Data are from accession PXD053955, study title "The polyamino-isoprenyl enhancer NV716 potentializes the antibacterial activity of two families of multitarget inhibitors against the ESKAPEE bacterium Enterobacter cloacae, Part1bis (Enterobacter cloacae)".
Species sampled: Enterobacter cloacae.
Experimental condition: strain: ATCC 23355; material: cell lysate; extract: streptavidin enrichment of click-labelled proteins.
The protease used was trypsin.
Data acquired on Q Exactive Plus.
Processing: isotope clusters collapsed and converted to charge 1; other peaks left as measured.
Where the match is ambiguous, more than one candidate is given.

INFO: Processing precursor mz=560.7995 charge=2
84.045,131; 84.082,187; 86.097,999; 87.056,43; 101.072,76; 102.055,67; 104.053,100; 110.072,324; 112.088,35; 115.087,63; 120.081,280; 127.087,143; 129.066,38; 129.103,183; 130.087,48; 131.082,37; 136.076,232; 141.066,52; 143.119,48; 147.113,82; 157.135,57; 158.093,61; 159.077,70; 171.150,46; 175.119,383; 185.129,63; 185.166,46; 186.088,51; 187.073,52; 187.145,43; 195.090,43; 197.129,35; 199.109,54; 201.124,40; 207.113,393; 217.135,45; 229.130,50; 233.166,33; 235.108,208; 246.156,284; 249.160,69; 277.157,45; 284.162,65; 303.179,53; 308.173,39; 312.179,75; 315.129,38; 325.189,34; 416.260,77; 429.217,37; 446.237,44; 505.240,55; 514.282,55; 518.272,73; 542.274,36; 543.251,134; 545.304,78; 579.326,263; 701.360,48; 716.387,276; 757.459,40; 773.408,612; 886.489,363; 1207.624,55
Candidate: SFLGHYLGAR, probability 0.99
Modifications: none
Chemical formula: C52H77N15O13
Observed mass: 1119.584 Da
Residues whose order the peaks leave open: S1-F2
What each peak is: 175.12 (y1), 246.16 (y2), 303.18 (y3), 416.26 (y4), 579.33 (y5), 716.39 (y6), 773.41 (y7), 886.49 (y8), 235.11 (b2), 542.27 (b5), 158.09 (y1-NH3), 229.13 (y2-NH3), 429.22 (b8-H2O²⁺), 207.11 (a2), 514.28 (a5), 101.07 (int(GA-CO)), 129.07 (int(GA)), 195.09 (int(GH)), 249.16 (int(YL-CO)), 277.16 (int(YL)), 308.17 (int(LGH)), 86.10 (immonium L/I), 110.07 (immonium H), 112.09 (immonium R-NH3), 120.08 (immonium F), 136.08 (immonium Y)